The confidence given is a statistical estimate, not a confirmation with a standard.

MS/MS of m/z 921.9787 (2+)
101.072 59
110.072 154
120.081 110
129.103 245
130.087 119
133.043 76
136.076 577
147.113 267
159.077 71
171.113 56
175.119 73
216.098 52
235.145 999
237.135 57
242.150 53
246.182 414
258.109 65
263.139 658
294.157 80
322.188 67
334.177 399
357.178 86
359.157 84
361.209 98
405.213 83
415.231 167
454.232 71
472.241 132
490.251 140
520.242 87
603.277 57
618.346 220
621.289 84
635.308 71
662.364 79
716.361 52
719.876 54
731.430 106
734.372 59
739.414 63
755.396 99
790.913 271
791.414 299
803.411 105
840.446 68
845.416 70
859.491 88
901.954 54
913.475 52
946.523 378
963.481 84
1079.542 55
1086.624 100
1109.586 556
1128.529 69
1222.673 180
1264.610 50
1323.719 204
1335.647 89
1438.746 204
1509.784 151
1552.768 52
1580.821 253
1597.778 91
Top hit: YVAADTLYSQIKEDVK - 0.99
Modifications: none; Molecular formula: C83H131N19O28; Intensity explained: 82%; Protein match: Dystonin (DST, Q03001); Location: 6019-6034; Organism: Homo sapiens; Precursor neutral mass: 1841.943 Da; Order not fixed by the main ion series: none
Peak assignments: 101.072 (imm. Q) | 129.103 (y1-18) | 130.087 (y1-17) | 136.076 (imm. Y) | 147.113 (y1) | 171.113 (int VA) | 216.098 (int SQ) | 235.145 (a2) | 242.150 (int QI) | 246.182 (y2) | 258.109 (int AAD) | 263.139 (b2) | 334.177 (b3) | 357.178 (int VAAD) | 359.157 (int AADT) | 361.209 (y3) | 405.213 (b4) | 472.241 (y4-18) | 490.251 (y4) | 520.242 (b5) | 603.277 (b6-18) | 618.346 (y5) | 621.289 (b6) | 662.364 (y11(2+)) | 716.361 (b7-18) | 719.876 (y12(2+)) | 731.430 (y6) | 734.372 (b7) | 755.396 (y13(2+)) | 790.913 (y14(2+)) | 791.414 (y14(2+)+i) | 840.446 (y15(2+)) | 859.491 (y7) | 913.475 (p-17(2+)) | 946.523 (y8) | 1109.586 (y9) | 1222.673 (y10) | 1323.719 (y11) | 1438.746 (y12) | 1509.784 (y13) | 1580.821 (y14) | 1597.778 (b14)

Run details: Sample source (organism): Homo sapiens. Experimental condition: material: bladder tissue; method: LC-MS/MS, Q Exactive HF. The sample was digested using trypsin. Fragmented by HCD.